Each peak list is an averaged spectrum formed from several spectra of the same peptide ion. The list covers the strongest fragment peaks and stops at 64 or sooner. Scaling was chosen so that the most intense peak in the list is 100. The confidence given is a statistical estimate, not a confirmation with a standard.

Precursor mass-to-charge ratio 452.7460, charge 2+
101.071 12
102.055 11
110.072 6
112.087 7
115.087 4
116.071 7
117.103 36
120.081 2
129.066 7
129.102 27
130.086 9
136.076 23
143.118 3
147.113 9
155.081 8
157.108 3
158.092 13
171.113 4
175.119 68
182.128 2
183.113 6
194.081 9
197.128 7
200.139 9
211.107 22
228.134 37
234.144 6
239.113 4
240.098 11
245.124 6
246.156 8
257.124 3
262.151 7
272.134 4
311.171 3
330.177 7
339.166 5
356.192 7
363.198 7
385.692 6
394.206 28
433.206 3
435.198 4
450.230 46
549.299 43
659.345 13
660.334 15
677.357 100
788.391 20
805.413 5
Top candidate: VQQVSTSR (prob. 99%)
Modifications: none | Elemental formula: C36H65N13O14 | Calculated mass: 903.4774 Da | Matched intensity: 68% | Backbone bonds with an ion: 7 of 7 | From protein: Peptidoglycan D,D-transpeptidase FtsI (ftsI, P0AD68) | Position in protein: 64-71 | Taxon: Escherichia coli | Order not fixed by the main ion series: none
Fragment annotation:
y1: 175.12
y2: 262.15
y3: 363.20
y4: 450.23
y5: 549.30
y6: 677.36
y7: 805.41
b2: 228.13
b3: 356.19
y1-H2O: 157.11
y1-NH3: 158.09
y2-NH3: 245.12
y4-NH3: 433.21
y6-H2O: 659.35
y6-NH3: 660.33
y6-H2O++: 330.18
y7-NH3: 788.39
y7-H2O++: 394.21
b2-NH3: 211.11
b3-NH3: 339.17
a2: 200.14
internal QQ: 257.12
imm Q: 101.07
imm R-NH3: 112.09

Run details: The sample derives from Escherichia coli. Precursor fragmentation: HCD.